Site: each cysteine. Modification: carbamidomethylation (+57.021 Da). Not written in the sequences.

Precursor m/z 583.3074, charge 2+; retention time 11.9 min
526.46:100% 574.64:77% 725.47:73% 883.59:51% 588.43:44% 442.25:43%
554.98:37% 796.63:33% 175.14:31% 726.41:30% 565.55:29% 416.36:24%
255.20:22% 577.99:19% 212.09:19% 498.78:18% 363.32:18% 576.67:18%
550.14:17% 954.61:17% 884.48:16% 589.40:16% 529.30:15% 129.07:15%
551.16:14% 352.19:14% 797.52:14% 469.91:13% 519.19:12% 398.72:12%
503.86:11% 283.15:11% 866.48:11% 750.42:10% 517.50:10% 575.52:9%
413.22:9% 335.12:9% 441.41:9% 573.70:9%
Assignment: GGPASAHGDKLR (99%)
Modified residues: none
Formula: C48H80N18O16
Monoisotopic mass: 1164.6000 Da
Precursor error: +0.2 ppm
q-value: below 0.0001
Taxon: Toxoplasma gondii
Neutral mass: 1164.600 Da
Residues whose order the peaks leave open: G8-D9, K10-L11
Labelled peaks:
526.46:100% [y10^2] 574.64:77% [precursor-18^2] 725.47:73% [y6] 883.59:51% [y8] 588.43:44% [y5] 442.25:43% [y8^2]
554.98:37% [y11^2] 796.63:33% [y7] 175.14:31% [y1] 726.41:30% [y6 iso1] 565.55:29% [unassigned] 416.36:24% [y3]
255.20:22% [a4] 577.99:19% [unassigned] 212.09:19% [b3] 498.78:18% [unassigned] 363.32:18% [y6^2] 576.67:18% [unassigned]
550.14:17% [unassigned] 954.61:17% [y9] 884.48:16% [y8 iso1] 589.40:16% [y5 iso1] 529.30:15% [unassigned] 129.07:15% [unassigned]
551.16:14% [unassigned] 352.19:14% [b5-18] 797.52:14% [y7 iso1] 469.91:13% [unassigned] 519.19:12% [unassigned] 398.72:12% [y7^2]
503.86:11% [unassigned] 283.15:11% [b4] 866.48:11% [y8-17] 750.42:10% [b9] 517.50:10% [y10-18^2] 575.52:9% [unassigned]
413.22:9% [unassigned] 335.12:9% [unassigned] 441.41:9% [b6] 573.70:9% [unassigned]

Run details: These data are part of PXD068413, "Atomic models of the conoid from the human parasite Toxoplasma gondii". Sample species: Toxoplasma gondii. The proteins were cleaved with trypsin. Measured on Orbitrap Eclipse. Fragment tolerance: 0.5 m/z.